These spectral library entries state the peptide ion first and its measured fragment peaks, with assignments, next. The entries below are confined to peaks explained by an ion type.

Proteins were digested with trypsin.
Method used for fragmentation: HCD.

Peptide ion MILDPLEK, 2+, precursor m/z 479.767
[84.044, 5.9] <Imm-E-H2O>,
[86.096, 23.6] <Imm-L/I>,
[104.053, 12.6] <Imm-M>,
[129.102, 8.6] <y1-H2O>,
[130.086, 5.4] <y1-NH3>,
[147.113, 11.2] <y1>,
[211.145, 4.2] <int(PL)>,
[217.137, 100.0] <a2>,
[245.132, 19.2] <b2>,
[258.144, 3.7] <y2-H2O>,
[276.158, 10.4] <y2>,
[326.174, 4.2] <int(LDP)>,
[340.188, 8.0] <int(PLE)>,
[468.291, 3.9] <y4-H2O>,
[486.295, 55.0] <y4>,
[601.327, 13.2] <y5>,
[714.410, 48.3] <y6>,
[827.492, 17.7] <y7>
Reliability: very high

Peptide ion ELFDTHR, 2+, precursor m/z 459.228
[86.096, 52.9] <Imm-L/I>,
[102.054, 12.3] <a1>,
[110.070, 27.8] <Imm-H>,
[120.080, 62.1] <Imm-F>,
[175.118, 72.6] <y1>,
[215.138, 93.2] <a2>,
[243.133, 19.4] <b2>,
[263.101, 15.8] <int(FD)>,
[312.180, 16.7] <y2>,
[338.163, 29.8] <y5²⁺>,
[413.226, 73.7] <y3>,
[450.223, 33.1] <p-H2O²⁺>,
[528.256, 66.2] <y4>,
[675.319, 100.0] <y5>
Reliability: very high

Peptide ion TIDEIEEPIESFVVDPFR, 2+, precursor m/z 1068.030
[175.119, 13.5] <y1>,
[187.143, 17.8] <a2>,
[215.140, 9.8] <b2>,
[243.133, 7.9] <int(EI)>,
[245.076, 21.4] <int(DE)>,
[330.165, 17.7] <b3>,
[358.160, 22.2] <int(IDE)>,
[419.240, 77.1] <y3>,
[441.193, 12.0] <b4-H2O>,
[459.209, 25.9] <b4>,
[966.518, 11.0] <y8>,
[1095.538, 10.4] <y9>,
[1305.681, 100.0] <y11>,
[1434.724, 16.7] <y12>,
[1563.761, 35.6] <y13>
Reliability: very high

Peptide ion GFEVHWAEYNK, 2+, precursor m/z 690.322
[120.080, 35.7] <Imm-F>,
[129.101, 100.0] <y1-H2O>,
[136.075, 60.4] <Imm-Y>,
[147.112, 83.7] <y1>,
[177.101, 35.7] <a2>,
[261.155, 44.2] <y2>,
[334.136, 34.5] <b3>,
[810.379, 68.6] <y6>,
[947.440, 42.6] <y7>,
[956.439, 38.6] <b8>
Reliability: very high

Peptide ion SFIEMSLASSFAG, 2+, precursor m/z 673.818
[120.079, 100.0] <Imm-F>,
[147.075, 45.1] <y2>,
[207.112, 75.3] <a2>,
[219.111, 19.5] <int(FA)>,
[235.107, 73.4] <b2>,
[348.194, 17.7] <b3>,
[477.235, 14.4] <b4>,
[695.306, 21.1] <b6>,
[790.387, 32.2] <b7-H2O>,
[879.444, 26.8] <b8>
Reliability: very high